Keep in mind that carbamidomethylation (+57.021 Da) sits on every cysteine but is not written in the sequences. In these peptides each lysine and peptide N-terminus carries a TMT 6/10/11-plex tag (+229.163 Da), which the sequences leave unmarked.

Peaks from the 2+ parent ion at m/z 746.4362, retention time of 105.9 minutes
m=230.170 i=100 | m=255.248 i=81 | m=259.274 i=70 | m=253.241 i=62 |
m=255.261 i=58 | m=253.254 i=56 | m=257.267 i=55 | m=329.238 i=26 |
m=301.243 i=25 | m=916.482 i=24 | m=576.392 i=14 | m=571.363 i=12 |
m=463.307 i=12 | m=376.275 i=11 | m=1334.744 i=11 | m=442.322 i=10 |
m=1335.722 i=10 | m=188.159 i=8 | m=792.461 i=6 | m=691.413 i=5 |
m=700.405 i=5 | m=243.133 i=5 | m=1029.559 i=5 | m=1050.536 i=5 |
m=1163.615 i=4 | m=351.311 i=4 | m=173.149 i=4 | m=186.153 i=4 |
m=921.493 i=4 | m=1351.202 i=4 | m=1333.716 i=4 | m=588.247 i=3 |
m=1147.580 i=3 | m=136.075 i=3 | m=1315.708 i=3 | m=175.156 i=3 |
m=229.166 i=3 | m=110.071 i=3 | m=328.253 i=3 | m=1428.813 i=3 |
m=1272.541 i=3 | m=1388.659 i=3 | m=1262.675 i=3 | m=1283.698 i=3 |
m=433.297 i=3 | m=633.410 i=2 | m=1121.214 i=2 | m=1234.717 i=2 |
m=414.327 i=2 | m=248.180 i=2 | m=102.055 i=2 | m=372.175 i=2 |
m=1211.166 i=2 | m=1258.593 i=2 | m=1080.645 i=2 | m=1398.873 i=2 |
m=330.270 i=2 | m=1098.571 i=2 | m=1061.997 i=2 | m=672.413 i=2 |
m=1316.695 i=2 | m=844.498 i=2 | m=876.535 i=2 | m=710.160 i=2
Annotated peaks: 376.275 (y1+ +K), 463.307 (y2+ +S), 576.392 (y3+ +I), 691.413 (y4+ +N(+0.98)), 329.238 (b1+ +V), 442.322 (b2+ +L), 571.363 (b3+ +E), 672.413 (b4+ +T), 916.482 (b6+ +EN(+0.98)), 1029.559 (b7+ +I), 301.243 (a1+), 414.327 (a2+), 102.055 (imm. E), 230.170 (whole tag)
ID: VLETEN(+0.98)ISK
Assignment confidence: 0.99
Modified residues: deamidation on N6; Error: -1.3 ppm; Cleavages seen: 8 of 8; Protein: Leukotriene-B4 20-monooxygenase / phylloquinone omega-hydroxylase (MGAL_10B067679, A0A8B6FAJ8); Location: 224-232; Precursor neutral mass: 1490.858 Da; Order taken from the database: none

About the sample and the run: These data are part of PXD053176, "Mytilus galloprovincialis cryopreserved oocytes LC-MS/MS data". Origin (species): Mytilus galloprovincialis. Experimental condition: material: oocytes; multiplexed conditions: seawater control, DMSO 1.5 M, ethylene glycol 1.5 M, each cryoprotectant with flash freezing or monitored slow freezing; fraction: 3. Proteins were cut into peptides with trypsin. The measurements were made on LTQ Orbitrap Elite.